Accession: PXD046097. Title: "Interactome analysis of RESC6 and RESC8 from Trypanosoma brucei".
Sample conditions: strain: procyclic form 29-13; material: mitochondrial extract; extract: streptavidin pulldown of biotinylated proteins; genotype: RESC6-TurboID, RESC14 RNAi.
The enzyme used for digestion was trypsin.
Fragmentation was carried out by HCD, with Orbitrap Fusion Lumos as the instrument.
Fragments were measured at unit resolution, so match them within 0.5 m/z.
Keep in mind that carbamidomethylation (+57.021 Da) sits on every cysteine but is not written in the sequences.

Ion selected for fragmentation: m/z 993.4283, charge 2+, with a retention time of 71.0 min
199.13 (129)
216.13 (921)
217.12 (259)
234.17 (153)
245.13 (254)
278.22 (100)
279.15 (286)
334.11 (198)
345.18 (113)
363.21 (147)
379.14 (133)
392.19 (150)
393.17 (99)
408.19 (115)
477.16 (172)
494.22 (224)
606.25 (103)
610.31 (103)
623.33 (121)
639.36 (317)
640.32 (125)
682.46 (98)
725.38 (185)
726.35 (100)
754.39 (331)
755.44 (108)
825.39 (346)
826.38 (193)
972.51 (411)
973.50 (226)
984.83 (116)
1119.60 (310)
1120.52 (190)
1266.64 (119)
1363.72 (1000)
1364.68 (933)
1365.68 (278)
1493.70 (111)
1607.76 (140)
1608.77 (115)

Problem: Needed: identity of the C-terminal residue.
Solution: That is lysine (K).

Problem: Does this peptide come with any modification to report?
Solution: No modifications to list.

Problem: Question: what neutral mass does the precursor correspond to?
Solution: 1984.842 Da, found by subtracting 1.00728 from the m/z and multiplying the difference by 2.

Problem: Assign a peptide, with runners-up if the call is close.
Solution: TNYDEPFFFADFEESK
Probability correct: 99%

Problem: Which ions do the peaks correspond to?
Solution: b2-NH3 at 199.13; b2 at 216.13; y2 at 234.17; y3-H2O at 345.18; y3 at 363.21; b3 at 379.14; b4-NH3 at 477.16; b4 at 494.22; b5-NH3 at 606.25; b5 at 623.33; y5 at 639.36; y5 isotope at 640.32; y11++ at 682.46; y6 at 754.39; y6 isotope at 755.44; y7 at 825.39; y7 isotope at 826.38; y8 at 972.51; y8 isotope at 973.50; y9 at 1119.60; y9 isotope at 1120.52; y10 at 1266.64; y11 at 1363.72; y11 isotope at 1364.68; y13 at 1607.76; y13 isotope at 1608.77

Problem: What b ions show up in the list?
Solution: b2, b3, b4 and b5.

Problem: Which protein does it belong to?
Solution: Uncharacterized protein (Tb11.01.3500, Q383B7), residues 146 to 161.